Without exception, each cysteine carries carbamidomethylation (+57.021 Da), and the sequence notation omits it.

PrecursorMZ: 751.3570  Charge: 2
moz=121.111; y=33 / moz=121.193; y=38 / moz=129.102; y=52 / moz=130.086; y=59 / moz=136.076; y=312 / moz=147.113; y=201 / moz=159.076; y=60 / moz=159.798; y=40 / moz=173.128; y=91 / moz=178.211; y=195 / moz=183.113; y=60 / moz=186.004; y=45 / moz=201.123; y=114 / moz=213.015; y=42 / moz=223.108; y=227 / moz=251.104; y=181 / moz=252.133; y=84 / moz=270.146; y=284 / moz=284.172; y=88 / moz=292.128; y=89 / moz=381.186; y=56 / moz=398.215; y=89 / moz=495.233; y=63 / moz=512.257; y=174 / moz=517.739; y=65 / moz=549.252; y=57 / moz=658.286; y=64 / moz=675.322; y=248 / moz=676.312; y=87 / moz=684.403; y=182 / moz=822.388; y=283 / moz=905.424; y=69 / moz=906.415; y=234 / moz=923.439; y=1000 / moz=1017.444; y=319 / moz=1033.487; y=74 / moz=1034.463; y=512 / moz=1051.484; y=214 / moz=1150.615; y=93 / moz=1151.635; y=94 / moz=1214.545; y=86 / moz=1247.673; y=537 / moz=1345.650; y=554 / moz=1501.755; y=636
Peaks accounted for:
- y1-H2O, 129.102
- y1-NH3, 130.086
- immonium Y, 136.076
- y1, 147.113
- a2, 173.128
- b2-H2O, 183.113
- b2, 201.123
- SY-CO internal, 223.108
- SY internal, 251.104
- b3-H2O, 270.146
- y2, 284.172
- YQ internal, 292.128
- y3-NH3, 381.186
- y3, 398.215
- y4-NH3, 495.233
- y4, 512.257
- y8-NH3(2+), 517.739
- y5-NH3, 658.286
- y5, 675.322
- y6, 822.388
- y7-H2O, 905.424
- y7-NH3, 906.415
- y7, 923.439
- y8-H2O, 1033.487
- y8-NH3, 1034.463
- y8, 1051.484
- y9, 1214.545
Ranking:
  LSSYQTFYNNHK, 0.99
Mods: none
Calculated monoisotopic mass: 1500.6997 Da
Mass error: -0.2 ppm
Backbone bonds with an ion: 10 of 11
From protein: Eukaryotic translation initiation factor 3 subunit M (LOC113508254, A0A7E5X1G5)
Residues: 250-261
Organism: Trichoplusia ni
Observed mass: 1500.699 Da
Residues whose order the peaks leave open: L1-S2

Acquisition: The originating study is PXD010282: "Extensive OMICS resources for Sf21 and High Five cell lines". Species listed for the study: Spodoptera frugiperda and Trichoplusia ni. Digestion enzyme: trypsin. Fragment m/z values are singly charged equivalents where a charge could be assigned, and as recorded otherwise.